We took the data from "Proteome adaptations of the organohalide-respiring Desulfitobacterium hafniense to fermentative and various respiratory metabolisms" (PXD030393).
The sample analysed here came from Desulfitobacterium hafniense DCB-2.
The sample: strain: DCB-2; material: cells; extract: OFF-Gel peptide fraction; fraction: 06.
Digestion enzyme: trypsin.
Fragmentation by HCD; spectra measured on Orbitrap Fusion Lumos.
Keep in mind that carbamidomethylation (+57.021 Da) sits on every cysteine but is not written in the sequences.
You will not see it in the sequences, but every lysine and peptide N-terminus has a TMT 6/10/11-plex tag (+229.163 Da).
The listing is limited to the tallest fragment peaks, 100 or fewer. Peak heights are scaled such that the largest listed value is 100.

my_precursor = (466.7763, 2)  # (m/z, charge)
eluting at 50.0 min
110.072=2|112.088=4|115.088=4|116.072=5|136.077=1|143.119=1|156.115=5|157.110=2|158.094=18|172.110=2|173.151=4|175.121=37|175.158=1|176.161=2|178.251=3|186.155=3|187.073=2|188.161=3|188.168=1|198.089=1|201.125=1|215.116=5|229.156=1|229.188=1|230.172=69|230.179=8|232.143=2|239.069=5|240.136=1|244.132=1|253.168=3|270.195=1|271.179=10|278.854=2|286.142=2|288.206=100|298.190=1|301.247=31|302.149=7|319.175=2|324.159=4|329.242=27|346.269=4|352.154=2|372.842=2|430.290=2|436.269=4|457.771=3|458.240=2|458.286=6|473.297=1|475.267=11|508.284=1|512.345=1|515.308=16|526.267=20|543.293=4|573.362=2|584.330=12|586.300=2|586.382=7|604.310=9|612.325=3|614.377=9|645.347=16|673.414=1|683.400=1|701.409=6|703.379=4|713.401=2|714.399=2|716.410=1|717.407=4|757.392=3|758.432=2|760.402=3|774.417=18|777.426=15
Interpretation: VEGVSGR
Confidence in the match: 0.99
Chemical formula: C36[13C]4H70N11[15N]O13
Calculated monoisotopic mass: 931.5290 Da
Precursor error: +9.7 ppm
Protein match: histidine kinase (Dhaf_1240, B8G182)
Position in protein: 128-134
Organism: Desulfitobacterium hafniense
Precursor neutral mass: 931.538 Da
Peaks accounted for:
| m/z | ion |
|---|---|
| 175.121 | y1 |
| 232.143 | y2 |
| 319.175 | y3 |
| 475.267 | y5 |
| 604.310 | y6 |
| 329.242 | b1 |
| 458.286 | b2 |
| 515.308 | b3 |
| 614.377 | b4 |
| 701.409 | b5 |
| 758.432 | b6 |
| 157.110 | y1-H2O |
| 158.094 | y1-NH3 |
| 215.116 | y2-NH3 |
| 302.149 | y3-NH3 |
| 458.240 | y5-NH3 |
| 586.300 | y6-H2O |
| 683.400 | b5-H2O |
| 301.247 | a1 |
| 430.290 | a2 |
| 586.382 | a4 |
| 673.414 | a5 |
| 457.771 | parent-H2O++ |
| 244.132 | GVS internal |
| 286.142 | EGV internal |
| 112.088 | immonium R-NH3 |
| 230.172 | intact tag |